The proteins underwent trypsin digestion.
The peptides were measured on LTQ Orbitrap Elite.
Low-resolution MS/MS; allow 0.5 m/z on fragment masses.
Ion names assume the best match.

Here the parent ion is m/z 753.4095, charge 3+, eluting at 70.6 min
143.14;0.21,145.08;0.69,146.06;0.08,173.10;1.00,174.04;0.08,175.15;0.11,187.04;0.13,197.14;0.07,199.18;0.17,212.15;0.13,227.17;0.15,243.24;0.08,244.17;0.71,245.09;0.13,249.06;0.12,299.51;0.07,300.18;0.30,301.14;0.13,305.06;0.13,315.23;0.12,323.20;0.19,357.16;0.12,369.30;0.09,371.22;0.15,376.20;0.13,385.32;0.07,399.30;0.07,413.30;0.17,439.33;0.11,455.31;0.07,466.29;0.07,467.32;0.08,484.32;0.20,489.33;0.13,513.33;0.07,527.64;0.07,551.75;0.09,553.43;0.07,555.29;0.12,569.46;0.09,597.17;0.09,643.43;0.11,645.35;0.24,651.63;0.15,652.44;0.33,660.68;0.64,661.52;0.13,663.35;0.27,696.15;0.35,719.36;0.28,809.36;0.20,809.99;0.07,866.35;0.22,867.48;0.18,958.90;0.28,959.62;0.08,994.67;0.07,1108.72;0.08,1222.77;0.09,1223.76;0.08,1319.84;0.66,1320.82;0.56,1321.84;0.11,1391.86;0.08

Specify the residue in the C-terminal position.
It is arginine (R).

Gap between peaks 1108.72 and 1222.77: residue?
The gap amounts to 114.05; the matching residue is asparagine (N) at residue mass 114.04.

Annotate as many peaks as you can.
- 175.15: y1
- 376.20: y3
- 489.33: y4
- 652.44: y5
- 866.35: y7
- 994.67: y8
- 1108.72: y9
- 1222.77: y10
- 1319.84: y11
- 660.68: y11²⁺
- 696.15: y12²⁺
- 809.36: y14²⁺
- 958.90: y17²⁺
- 173.10: b2
- 244.17: b3
- 145.08: a2
- 315.23: a4
- 1223.76: y10+i
- 1320.82: y11+i

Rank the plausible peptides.
#1 TAAVGEILLAPNNKDVYISNR [near certain, 99%]

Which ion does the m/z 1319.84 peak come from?
The peak at m/z 1319.84 is the ion y11, which here means the last 11 residues (PNNKDVYISNR), charge 1+.

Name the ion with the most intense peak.
m/z 173.10 is due to b2, that is, the first 2 residues (TA), charge 1+.